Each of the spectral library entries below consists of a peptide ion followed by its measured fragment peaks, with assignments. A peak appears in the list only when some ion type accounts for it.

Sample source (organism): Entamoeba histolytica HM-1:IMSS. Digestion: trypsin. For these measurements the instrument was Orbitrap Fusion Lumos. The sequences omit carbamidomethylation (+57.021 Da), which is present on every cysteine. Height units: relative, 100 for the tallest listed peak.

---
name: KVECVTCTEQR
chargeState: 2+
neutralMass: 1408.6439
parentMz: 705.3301
peak_list:
- [175.119, 8, "y1"]
- [200.176, 3, "a2"]
- [210.160, 5, "b2-H2O"]
- [211.144, 4, "b2-NH3"]
- [228.171, 9, "b2"]
- [260.106, 2, "internal CV"]
- [272.070, 4, "internal EC-H2O"]
- [290.081, 5, "internal EC"]
- [303.178, 17, "y2"]
- [339.202, 6, "b3-H2O"]
- [357.213, 6, "b3"]
- [361.156, 2, "internal CVT"]
- [389.149, 5, "internal VEC"]
- [432.221, 2, "y3"]
- [517.245, 5, "b4"]
- [533.268, 7, "y4"]
- [693.299, 12, "y5"]
- [696.325, 5, "precursor-H2O²⁺"]
- [696.819, 6, "precursor-NH3²⁺"]
- [717.362, 3, "b6"]
- [777.321, 2, "y6-NH3"]
- [794.345, 43, "y6"]
- [893.412, 21, "y7"]
- [1035.440, 2, "y8-H2O"]
- [1053.444, 42, "y8"]
- [1107.481, 4, "b9"]
- [1164.478, 7, "y9-H2O"]
- [1182.487, 100, "y9"]
- [1281.557, 41, "y10"]
Est. probability: 99%

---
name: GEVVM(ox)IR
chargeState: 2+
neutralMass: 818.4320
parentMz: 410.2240
peak_list:
- [86.096, 100, "imm(L/I)"]
- [102.055, 5, "imm(E)"]
- [159.076, 21, "a2"]
- [175.119, 10, "y1"]
- [187.071, 19, "b2"]
- [267.656, 3, "y4²⁺"]
- [288.203, 6, "y2"]
- [371.237, 6, "y3-CH4SO"]
- [401.708, 56, "precursor-NH3²⁺"]
- [435.240, 9, "y3"]
- [470.309, 16, "y4-CH4SO"]
- [475.221, 6, "internal EVVM(ox)"]
- [534.306, 17, "y4"]
- [569.377, 18, "y5-CH4SO"]
- [633.376, 15, "y5"]
Est. probability: 99%

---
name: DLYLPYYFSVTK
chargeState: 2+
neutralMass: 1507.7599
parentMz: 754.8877
peak_list:
- [201.123, 62, "a2"]
- [229.118, 72, "b2"]
- [230.150, 2, "y2-H2O"]
- [233.128, 9, "internal PY-CO"]
- [248.160, 9, "y2"]
- [249.160, 11, "internal LY-CO"]
- [261.124, 19, "internal PY"]
- [277.155, 4, "internal LY"]
- [311.139, 2, "internal YF"]
- [347.229, 3, "y3"]
- [380.160, 3, "internal YFS-H2O"]
- [392.182, 47, "b3"]
- [398.171, 3, "internal YFS"]
- [424.187, 16, "internal PYY"]
- [434.261, 13, "y4"]
- [502.758, 16, "y8²⁺"]
- [505.267, 3, "b4"]
- [537.274, 2, "internal YLPY"]
- [571.255, 8, "internal PYYF"]
- [581.330, 12, "y5"]
- [658.287, 8, "internal PYYFS"]
- [726.379, 2, "y6-H2O"]
- [744.392, 18, "y6"]
- [757.355, 4, "internal PYYFSV"]
- [907.456, 10, "y7"]
- [986.498, 6, "y8-H2O"]
- [1004.508, 100, "y8"]
- [1117.591, 15, "y9"]
- [1280.661, 6, "y10"]
Est. probability: 99%